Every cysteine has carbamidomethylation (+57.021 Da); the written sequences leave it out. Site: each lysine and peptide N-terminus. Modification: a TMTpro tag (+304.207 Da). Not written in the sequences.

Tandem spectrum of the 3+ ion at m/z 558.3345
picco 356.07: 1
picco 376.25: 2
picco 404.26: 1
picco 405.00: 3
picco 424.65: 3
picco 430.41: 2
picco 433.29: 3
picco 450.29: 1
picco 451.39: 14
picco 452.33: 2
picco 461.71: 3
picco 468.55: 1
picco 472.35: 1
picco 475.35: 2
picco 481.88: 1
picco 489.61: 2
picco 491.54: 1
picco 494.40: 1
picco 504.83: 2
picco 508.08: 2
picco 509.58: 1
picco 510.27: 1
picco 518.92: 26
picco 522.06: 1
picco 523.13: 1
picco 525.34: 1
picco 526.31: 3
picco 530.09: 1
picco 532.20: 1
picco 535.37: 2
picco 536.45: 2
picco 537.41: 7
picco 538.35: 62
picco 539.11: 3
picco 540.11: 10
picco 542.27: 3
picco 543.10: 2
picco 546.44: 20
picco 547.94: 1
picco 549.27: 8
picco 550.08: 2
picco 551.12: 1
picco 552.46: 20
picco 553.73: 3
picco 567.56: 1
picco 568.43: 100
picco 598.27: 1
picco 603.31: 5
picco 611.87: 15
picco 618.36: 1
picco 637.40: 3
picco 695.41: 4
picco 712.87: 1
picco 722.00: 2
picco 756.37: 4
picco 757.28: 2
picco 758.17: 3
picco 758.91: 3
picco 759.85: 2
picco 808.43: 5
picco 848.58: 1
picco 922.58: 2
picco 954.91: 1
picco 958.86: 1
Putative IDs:
- YQVINNVSK 99%
Modified residues: only the fixed ones | Error: +0.7 ppm | Matched intensity: 66% | Bond coverage: 6 of 8 | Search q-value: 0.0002 | From protein: Anoctamin-6 (ANO6, Q4KMQ2) | Residues: 221-229 | Observed mass: 1671.982 Da | Order not fixed by the main ion series: Y1-V3
Ion assignments: 451.39 -> y1 | 452.33 -> y1 isotope | 461.71 -> b5^2+ | 518.92 -> b6^2+ | 538.35 -> y2 | 552.46 -> precursor-18^3+ | 568.43 -> b7^2+ or a2 | 611.87 -> b8^2+ | 637.40 -> y3 | 695.41 -> b3 | 808.43 -> b4 | 922.58 -> b5

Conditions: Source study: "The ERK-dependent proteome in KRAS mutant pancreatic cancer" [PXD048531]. The sample comes from Homo sapiens. Peptides were generated by digestion with trypsin. Instrument = Orbitrap Fusion Lumos; fragmentation = CID. The fragment scans are low resolution (about ±0.5 m/z).